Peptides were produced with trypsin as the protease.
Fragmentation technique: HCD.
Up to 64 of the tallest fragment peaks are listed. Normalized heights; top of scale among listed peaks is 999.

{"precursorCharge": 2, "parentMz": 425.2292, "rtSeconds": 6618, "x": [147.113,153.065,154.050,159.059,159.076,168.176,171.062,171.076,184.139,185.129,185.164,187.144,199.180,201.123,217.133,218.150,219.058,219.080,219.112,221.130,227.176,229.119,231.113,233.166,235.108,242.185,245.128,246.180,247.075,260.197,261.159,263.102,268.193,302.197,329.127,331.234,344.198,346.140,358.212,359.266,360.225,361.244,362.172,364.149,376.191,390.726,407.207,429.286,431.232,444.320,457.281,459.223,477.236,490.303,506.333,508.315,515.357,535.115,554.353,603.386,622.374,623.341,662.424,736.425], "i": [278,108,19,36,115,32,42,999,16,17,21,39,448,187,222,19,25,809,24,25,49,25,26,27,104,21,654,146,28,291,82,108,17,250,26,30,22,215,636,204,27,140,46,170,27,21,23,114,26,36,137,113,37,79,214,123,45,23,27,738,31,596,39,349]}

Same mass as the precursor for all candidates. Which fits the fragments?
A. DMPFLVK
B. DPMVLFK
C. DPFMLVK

Answer A: DMPFLVK.

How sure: probable
Fragment assignments: 147.113 (y1), 219.080 (a2), 246.180 (y2), 247.075 (b2), 302.197 (y5^2+), 358.212 (internal-PFL), 359.266 (y3), 457.281 (internal-PFLV), 506.333 (y4), 603.386 (y5)
Probably co-isolated: LLDFTLK [z=2] - 227.176 (b2), 260.197 (y2), 361.244 (y3), 508.315 (y4), 623.341 (y5), 736.425 (y6)